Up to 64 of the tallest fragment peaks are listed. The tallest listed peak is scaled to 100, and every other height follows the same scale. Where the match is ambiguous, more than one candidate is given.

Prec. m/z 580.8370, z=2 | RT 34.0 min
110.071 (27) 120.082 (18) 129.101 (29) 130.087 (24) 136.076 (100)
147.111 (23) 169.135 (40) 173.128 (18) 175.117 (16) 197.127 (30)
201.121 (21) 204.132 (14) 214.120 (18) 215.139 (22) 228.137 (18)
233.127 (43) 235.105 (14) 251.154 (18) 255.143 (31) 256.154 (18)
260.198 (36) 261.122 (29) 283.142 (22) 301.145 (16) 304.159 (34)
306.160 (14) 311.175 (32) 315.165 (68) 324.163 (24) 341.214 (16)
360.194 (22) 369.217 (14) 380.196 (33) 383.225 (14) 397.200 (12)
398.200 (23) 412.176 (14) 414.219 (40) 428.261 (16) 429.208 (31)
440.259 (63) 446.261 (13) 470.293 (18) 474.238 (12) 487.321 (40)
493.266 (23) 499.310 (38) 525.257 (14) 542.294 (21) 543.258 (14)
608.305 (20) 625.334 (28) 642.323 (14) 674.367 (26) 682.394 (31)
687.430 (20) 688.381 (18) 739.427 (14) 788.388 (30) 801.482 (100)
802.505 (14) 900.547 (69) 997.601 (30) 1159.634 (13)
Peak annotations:
147.11: y1
260.20: y2
487.32: y4
687.43: y6
801.48: y7
900.55: y8
997.60: y9
499.31: y9++
261.12: b2
360.19: b3
474.24: b4
788.39: b7
129.10: y1-H2O
130.09: y1-NH3
470.29: y4-NH3
543.26: b5-H2O
233.13: a2
315.17: int NSI
398.20: int PVNS
429.21: int NSIN
136.08: immonium Y
Candidate peptides:
* YPVNSINILK [99%]
Precursor mass error: -0.6 ppm; Share of listed intensity explained: 46%; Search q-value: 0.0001

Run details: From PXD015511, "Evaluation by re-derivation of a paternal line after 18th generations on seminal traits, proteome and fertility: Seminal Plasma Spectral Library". Sample species: Oryctolagus cuniculus. The study asks whether 18 generations of selection for daily weight gain in a paternal rabbit line changed semen traits, the seminal plasma and sperm proteome, and fertility, by comparing two groups re-derived from vitrified embryos. These runs form a spectral library: a pool of seminal plasma from both groups, split into gel slices and run in data-dependent mode to support later SWATH quantification. Conditions of this sample: strain: paternal line R; material: seminal plasma; extract: 1D SDS-PAGE gel slices, in-gel trypsin digest. Proteolysis: trypsin. Instrument for these spectra: TripleTOF 5600.